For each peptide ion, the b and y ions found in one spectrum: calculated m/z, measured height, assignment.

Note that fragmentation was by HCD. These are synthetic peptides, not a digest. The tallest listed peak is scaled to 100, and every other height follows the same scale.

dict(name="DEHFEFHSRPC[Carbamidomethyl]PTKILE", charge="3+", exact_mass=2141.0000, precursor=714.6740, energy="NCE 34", m_z=np.array([148.060,245.077,261.145,382.136,502.324,529.204,593.257,658.247,669.353,721.799,742.888,807.409,820.849,880.943,884.897,941.439]), rel=np.array([100.0,16.7,94.8,85.2,5.6,23.8,6.7,21.2,14.0,12.1,12.9,10.0,28.1,13.0,50.0,9.2]), label=["y1","b2","y2","b3","y4","b4","b9^2","b5","y11^2","b11^2","y12^2","y13^2","b13^2","y14^2","b14^2","b15^2"])

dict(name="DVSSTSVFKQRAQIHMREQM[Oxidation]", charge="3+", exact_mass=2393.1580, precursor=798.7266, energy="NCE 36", m_z=np.array([166.053,215.103,302.135,658.322,710.296,722.351,786.398,859.932,909.467,952.983,1003.507,1047.023,1090.539]), rel=np.array([29.0,100.0,29.4,8.6,8.4,16.6,24.3,40.9,22.6,37.4,29.7,21.6,41.2]), label=["y1","b2","b3","y10^2","y5","y11^2","y12^2","y13^2","y14^2","y15^2","y16^2","y17^2","y18^2"])

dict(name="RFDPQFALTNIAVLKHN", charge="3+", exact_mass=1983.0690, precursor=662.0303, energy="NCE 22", m_z=np.array([133.061,270.120,396.195,419.204,431.714,488.256,505.293,511.299,538.780,610.367,652.343,681.404,687.862,737.396,783.444,862.421,908.531,975.505,1190.595]), rel=np.array([47.4,22.1,51.6,42.1,68.4,43.0,29.2,26.1,70.3,27.0,94.2,84.5,42.8,23.5,100.0,36.4,33.3,25.5,32.2]), label=["y1","y2","b6^2","b3","b7^2","b8^2","y9^2","y4","b9^2","y5","b11^2","y6","b12^2","b13^2","y14^2","b7","y8","b8","b10"])

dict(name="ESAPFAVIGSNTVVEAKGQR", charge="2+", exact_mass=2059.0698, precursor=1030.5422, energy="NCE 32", m_z=np.array([175.119,288.119,360.199,488.294,559.331,603.277,679.873,688.374,702.346,764.926,787.442,815.430,886.510,886.986,922.505,987.558,1101.601,1188.633,1245.655,1358.739,1457.807,1528.844,1675.913]), rel=np.array([6.0,3.3,13.4,7.3,16.1,7.9,4.3,13.4,12.2,5.1,14.3,4.7,5.4,24.5,6.2,9.0,11.5,20.7,100.0,84.0,29.4,13.4,3.7]), label=["y1","b3","y3","y4","y5","b6","y13^2","y6","b7","y15^2","y7","b8","y8","y17^2","y18^2","y9","y10","y11","y12","y13","y14","y15","y16"])

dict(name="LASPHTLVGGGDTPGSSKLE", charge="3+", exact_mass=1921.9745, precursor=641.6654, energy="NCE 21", m_z=np.array([148.060,185.128,261.145,272.160,359.193,360.706,389.239,409.716,476.271,495.772,506.272,524.251,552.762,553.285,563.304,602.296,603.809,607.320,620.325,652.336,680.846,709.362,717.378,720.404,724.362,767.878,777.892,818.425,819.472,826.418,831.926,869.934,876.494,888.468,905.453,933.515,990.537,1047.495,1104.517,1105.564,1206.611]), rel=np.array([3.7,5.3,2.9,1.8,100.0,0.5,1.3,13.7,2.4,1.2,0.8,1.2,4.5,15.8,3.2,2.6,63.4,0.9,9.5,2.3,1.6,0.5,74.4,2.8,1.4,0.4,1.1,3.7,7.4,1.8,3.5,7.6,2.4,5.8,2.6,2.4,2.4,0.7,2.5,8.9,26.9]), label=["y1","b2","y2","b3","y7^2","b7^2","y3","y8^2","y4","b11^2","b5","y11^2","y12^2","b12^2","y5","y13^2","b13^2","b6","y6","b14^2","b15^2","y15^2","y7","b7","b16^2","b17^2","y16^2","y8","b8","y17^2","b18^2","y18^2","b9","b19^2","y19^2","b10","b11","y11","y12","b12","b13"])

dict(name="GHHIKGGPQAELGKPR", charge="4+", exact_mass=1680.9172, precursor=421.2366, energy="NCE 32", m_z=np.array([175.119,195.088,229.148,272.172,285.690,332.147,332.526,344.188,400.267,413.239,445.231,456.744,457.288,492.262,496.620,498.285,555.307,556.783,570.372,619.354,675.896,699.415,770.452]), rel=np.array([20.1,50.7,5.8,57.8,16.1,19.2,13.5,7.9,9.3,8.1,8.8,16.2,100.0,15.5,23.3,14.9,8.2,17.6,46.7,13.4,8.6,21.0,18.3]), label=["y1","b2","y4^2","y2","y5^2","b3","y9^3","b7^2","y3","y12^3","b4","b9^2","y4","b10^2","y14^3","y9^2","y11^2","b11^2","y5","y12^2","y13^2","y6","y7"])

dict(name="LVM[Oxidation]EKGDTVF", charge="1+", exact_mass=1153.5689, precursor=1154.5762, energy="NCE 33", m_z=np.array([213.160,360.195,489.238,617.333,666.346,674.354,789.381,795.388,890.429,942.424,989.497]), rel=np.array([37.4,100.0,53.3,37.2,70.9,22.2,64.3,31.4,34.3,34.2,43.4]), label=["b2","b3","b4","b5","y6","b6","b7","y7","b8","y8","b9"])

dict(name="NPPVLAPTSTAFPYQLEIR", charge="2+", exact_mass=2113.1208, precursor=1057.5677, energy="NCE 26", m_z=np.array([175.119,212.103,288.203,309.156,408.224,417.246,521.308,530.330,592.345,658.388,689.398,761.899,790.446,797.417,821.452,877.478,918.504,952.020,978.525,1000.546,1049.563,1065.573,1136.610,1196.631,1237.658,1324.690,1425.737,1522.790,1593.827,1706.911,1805.980,1903.032]), rel=np.array([3.9,14.1,5.0,9.0,26.8,4.8,38.8,4.3,100.0,2.9,1.8,7.7,2.2,6.3,0.9,3.4,38.4,24.3,2.8,68.7,25.7,16.6,8.3,9.2,6.9,4.3,2.8,91.8,21.1,7.6,1.3,4.1]), label=["y1","b2","y2","b3","b4","y3","b5","y4","b6","y5","b7","y13^2","b8","y14^2","y6","b9","y7","y17^2","b10","y18^2","b11","y8","y9","b12","y10","y11","y12","y13","y14","y15","y16","y17"])

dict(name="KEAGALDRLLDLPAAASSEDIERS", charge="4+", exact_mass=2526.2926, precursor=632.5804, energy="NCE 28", m_z=np.array([106.050,258.145,262.151,329.182,374.677,391.194,418.193,461.709,464.933,488.612,504.278,512.291,534.314,564.981,570.325,591.828,614.990,619.305,648.370,685.352,696.896,732.414,748.347,757.392,767.933,803.452,835.379,846.968,922.411,993.448,1012.518,1064.485]), rel=np.array([20.5,6.8,20.1,2.9,1.8,31.1,6.0,7.1,5.9,3.7,31.4,6.7,4.5,3.0,4.5,31.9,5.7,66.0,100.0,6.3,6.9,80.0,38.0,5.2,49.2,20.3,38.8,4.8,34.5,10.6,3.2,3.8]), label=["y1","b2","y2","b3","y6^2","y3","y7^2","y8^2","b13^3","b14^3","y4","b15^3","b10^2","b17^3","b6","b11^2","y17^3","y5","b12^2","b7","b13^2","b14^2","y6","y22^3","b15^2","b16^2","y7","b17^2","y8","y9","b20^2","y10"])

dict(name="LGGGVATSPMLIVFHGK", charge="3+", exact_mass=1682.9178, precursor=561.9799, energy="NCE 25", m_z=np.array([147.113,171.113,204.134,228.134,285.156,294.169,341.193,350.711,384.224,407.253,455.261,488.262,521.299,556.309,564.815,587.330,615.339,643.341,650.858,700.414,728.903,740.394,757.413,769.413,785.924,813.498,871.434,944.539,984.518,1041.591,1097.602,1128.623,1229.671,1300.708]), rel=np.array([8.2,47.4,7.7,13.2,18.7,1.8,9.9,9.5,26.0,5.4,4.6,21.7,59.4,24.5,26.4,39.7,28.6,5.8,100.0,44.5,13.8,3.9,54.8,1.7,93.9,17.6,15.0,4.8,8.2,29.3,3.4,9.8,7.8,3.8]), label=["y1","b2","y2","b3","b4","y5^2","y3","y6^2","b5","y7^2","b6","y4","y9^2","b7","y10^2","y5","y11^2","b8","y12^2","y6","y14^2","b9","y15^2","b16^2","y16^2","y7","b10","y8","b11","y9","b12","y10","y11","y12"])

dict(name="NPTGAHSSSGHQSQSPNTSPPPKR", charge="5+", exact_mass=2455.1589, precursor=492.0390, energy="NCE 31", m_z=np.array([175.119,200.637,212.103,249.163,289.638,297.690,303.214,313.151,331.854,341.206,391.730,400.267,420.186,441.209,448.751,459.536,488.547,497.319,517.226,520.898,540.793,558.912,581.255,592.595,594.372,624.771,648.339,681.404,688.801,732.317,780.843,782.452,837.864,896.495,993.548]), rel=np.array([6.8,0.5,15.8,11.0,0.8,42.3,0.6,4.0,6.7,4.4,2.4,16.2,0.9,0.8,2.3,0.6,3.7,45.8,1.1,2.4,2.9,0.8,4.1,0.6,100.0,1.5,1.7,11.4,2.6,8.6,2.4,4.0,2.6,1.8,0.7]), label=["y1","y3^2","b2","y4^2","b6^2","y5^2","y2","b3","y9^3","y6^2","y7^2","y3","b9^2","b5","y8^2","b14^3","b15^3","y4","b11^2","b16^3","y10^2","b17^3","b12^2","b18^3","y5","b13^2","y12^2","y6","b14^2","b15^2","b16^2","y7","b17^2","y8","y9"])